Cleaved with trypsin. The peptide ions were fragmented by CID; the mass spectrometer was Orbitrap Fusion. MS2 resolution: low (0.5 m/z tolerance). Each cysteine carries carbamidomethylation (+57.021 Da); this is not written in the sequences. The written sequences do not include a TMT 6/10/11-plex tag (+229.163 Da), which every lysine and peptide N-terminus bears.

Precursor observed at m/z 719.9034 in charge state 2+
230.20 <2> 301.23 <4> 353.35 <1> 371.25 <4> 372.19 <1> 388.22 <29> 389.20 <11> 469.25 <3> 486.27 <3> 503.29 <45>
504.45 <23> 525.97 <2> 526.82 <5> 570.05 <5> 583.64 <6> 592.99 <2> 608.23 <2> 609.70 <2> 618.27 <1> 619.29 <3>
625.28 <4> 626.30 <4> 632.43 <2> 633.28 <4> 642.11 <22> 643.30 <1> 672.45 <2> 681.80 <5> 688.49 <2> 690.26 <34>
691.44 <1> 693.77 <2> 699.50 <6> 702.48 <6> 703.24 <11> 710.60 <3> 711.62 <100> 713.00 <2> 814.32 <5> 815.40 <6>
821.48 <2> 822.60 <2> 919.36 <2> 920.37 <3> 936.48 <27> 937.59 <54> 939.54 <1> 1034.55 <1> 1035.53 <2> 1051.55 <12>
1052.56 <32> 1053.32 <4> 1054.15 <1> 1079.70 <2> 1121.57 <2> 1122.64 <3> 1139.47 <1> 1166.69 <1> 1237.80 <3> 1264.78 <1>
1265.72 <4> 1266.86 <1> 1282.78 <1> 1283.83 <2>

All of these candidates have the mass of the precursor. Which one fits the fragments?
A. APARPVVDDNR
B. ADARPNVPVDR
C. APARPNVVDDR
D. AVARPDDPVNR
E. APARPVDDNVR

E; APARPVDDNVR. Matching b and y ions: 11 for A, 9 for B, 9 for C, 7 for D and 15 for E.

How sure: almost certain
Annotation: b1 = 301.23, y3-NH3 = 371.25, y3-NH3 13C = 372.19, y3 = 388.22, y3 13C = 389.20, b3 = 469.25, y4 = 503.29, b4-NH3 = 608.23, b4 = 625.28, y7 = 814.32, b6 = 821.48, b7 = 936.48, b8 = 1051.55